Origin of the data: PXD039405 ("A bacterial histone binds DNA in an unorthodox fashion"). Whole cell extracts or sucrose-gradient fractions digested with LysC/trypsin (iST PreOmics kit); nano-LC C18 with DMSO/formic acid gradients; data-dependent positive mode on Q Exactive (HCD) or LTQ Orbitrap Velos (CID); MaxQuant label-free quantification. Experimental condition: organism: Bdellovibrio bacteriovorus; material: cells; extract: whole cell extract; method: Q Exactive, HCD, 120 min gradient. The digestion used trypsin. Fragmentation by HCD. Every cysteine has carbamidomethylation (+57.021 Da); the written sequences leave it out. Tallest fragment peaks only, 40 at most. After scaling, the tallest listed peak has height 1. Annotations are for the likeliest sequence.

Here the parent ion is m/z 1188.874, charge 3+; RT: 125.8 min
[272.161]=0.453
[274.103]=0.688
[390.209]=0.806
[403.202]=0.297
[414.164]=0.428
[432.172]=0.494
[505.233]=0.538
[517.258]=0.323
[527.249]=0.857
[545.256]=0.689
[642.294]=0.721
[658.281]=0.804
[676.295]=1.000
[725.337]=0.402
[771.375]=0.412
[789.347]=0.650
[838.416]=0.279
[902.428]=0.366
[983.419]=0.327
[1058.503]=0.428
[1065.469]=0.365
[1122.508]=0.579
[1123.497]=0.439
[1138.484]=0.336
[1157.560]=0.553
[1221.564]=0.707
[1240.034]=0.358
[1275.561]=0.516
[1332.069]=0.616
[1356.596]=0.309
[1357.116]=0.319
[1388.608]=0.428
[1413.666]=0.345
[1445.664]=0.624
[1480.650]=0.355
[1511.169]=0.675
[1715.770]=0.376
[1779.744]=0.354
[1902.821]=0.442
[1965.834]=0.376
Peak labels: 390.209 (y3); 505.233 (y4); 642.294 (y5); 1065.469 (y8); 1122.508 (y9); 1221.564 (y10); 1480.650 (y13); 1965.834 (y19); 983.419 (y19^2+); 1138.484 (y21^2+); 1332.069 (y25^2+); 1388.608 (y26^2+); 274.103 (b3); 432.172 (b5); 545.256 (b6); 676.295 (b7); 838.416 (y7-CH4SO); 1058.503 (y9-CH4SO); 1157.560 (y10-CH4SO); 1715.770 (y17-CH4SO); 414.164 (b5-H2O); 527.249 (b6-H2O); 658.281 (b7-H2O); 771.375 (b8-H2O); 517.258 (a6); 272.161 (internal TGL); 403.202 (internal TGLM)
Sequences that fit: {"TGDTGLMILNATTFYGEGGGQSGDVGYIM[+15.9949]HDTNR": 0.99}
Modified residues: oxidation on M29
Elemental formula: C150H230N42O55S2
Monoisotopic mass: 3563.5933 Da
Backbone bonds with an ion: 15 of 33
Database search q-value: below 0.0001
Species: Bdellovibrio bacteriovorus
Precursor neutral mass: 3563.600 Da
Stretches of unproven order: T1-D3, T4-G5, N10-T13, F14-Y15, G16-Q21, S22-D24, Y27-M29, T32-R34